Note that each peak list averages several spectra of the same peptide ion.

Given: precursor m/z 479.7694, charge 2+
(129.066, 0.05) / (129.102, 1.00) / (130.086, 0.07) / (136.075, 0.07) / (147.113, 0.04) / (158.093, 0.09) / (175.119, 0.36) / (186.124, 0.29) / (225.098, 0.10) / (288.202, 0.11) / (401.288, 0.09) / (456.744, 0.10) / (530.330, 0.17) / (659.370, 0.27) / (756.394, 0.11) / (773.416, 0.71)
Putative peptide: GKNEELIR (confidence 99%)
Modifications: none | Elemental formula: C40H71N13O14 | Calculated monoisotopic mass: 957.5243 Da | Share of listed intensity explained: 61% | Species: Homo sapiens | Residues the ladder does not order: G1-K2
Matched peaks: 175.12 y1 +R, 288.20 y2 +I, 401.29 y3 +L, 530.33 y4 +E, 659.37 y5 +E, 773.42 y6 +N, 186.12 b2 +GK, 158.09 y1-NH3, 756.39 y6-NH3

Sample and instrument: Species sampled: Homo sapiens. Fragment ions were generated by HCD.